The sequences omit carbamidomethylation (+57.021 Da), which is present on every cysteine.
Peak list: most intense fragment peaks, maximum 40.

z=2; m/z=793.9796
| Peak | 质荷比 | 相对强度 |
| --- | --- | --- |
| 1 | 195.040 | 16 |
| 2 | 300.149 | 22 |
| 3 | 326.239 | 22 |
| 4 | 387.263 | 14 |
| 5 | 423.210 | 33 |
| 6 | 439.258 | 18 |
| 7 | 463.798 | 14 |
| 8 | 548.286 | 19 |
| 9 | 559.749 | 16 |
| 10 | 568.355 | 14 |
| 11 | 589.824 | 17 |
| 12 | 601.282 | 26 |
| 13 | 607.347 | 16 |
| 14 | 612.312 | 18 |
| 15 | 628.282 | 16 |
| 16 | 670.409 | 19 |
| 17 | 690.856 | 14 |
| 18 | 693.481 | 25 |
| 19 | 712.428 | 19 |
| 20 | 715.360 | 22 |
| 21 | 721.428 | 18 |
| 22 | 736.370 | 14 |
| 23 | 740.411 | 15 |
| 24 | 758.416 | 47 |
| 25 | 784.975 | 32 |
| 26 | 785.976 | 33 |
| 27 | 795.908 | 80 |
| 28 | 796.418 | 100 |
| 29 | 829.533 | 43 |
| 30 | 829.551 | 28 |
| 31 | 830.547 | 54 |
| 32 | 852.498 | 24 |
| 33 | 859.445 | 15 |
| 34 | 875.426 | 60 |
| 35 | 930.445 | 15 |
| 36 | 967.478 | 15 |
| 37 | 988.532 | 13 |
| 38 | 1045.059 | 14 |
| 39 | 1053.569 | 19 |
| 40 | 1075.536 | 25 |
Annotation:
y5+ 548.286
y7+ +PL 758.416
b7+ 829.533
b8++ +P 463.798
b12++ 670.409
y7-H2O+ 740.411
b11-H2O++ 568.355
precursor-H2O++ 784.975
Best candidate: RPVLLLHPLGGWTK
Probability: 90%
Formula: C76H123N21O16 | Calculated mass: 1585.9457 Da | Precursor error: -0.6 ppm | Backbone bonds with an ion: 4 of 13 | Source protein: Bifunctional 3'-phosphoadenosine 5'-phosphosulfate synthase 1 (PAPSS1, O43252) | Position in protein: 446-459 | Protein's organism: Homo sapiens | Stretches of unproven order: R1-H7, G10-W12, T13-K14

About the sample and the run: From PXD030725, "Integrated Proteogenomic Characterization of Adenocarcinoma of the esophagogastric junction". Sampled organism(s): Homo sapiens. Experimental condition: material: esophagogastric junction tissue. The proteins were cleaved with trypsin. The measurements were made on autoflex.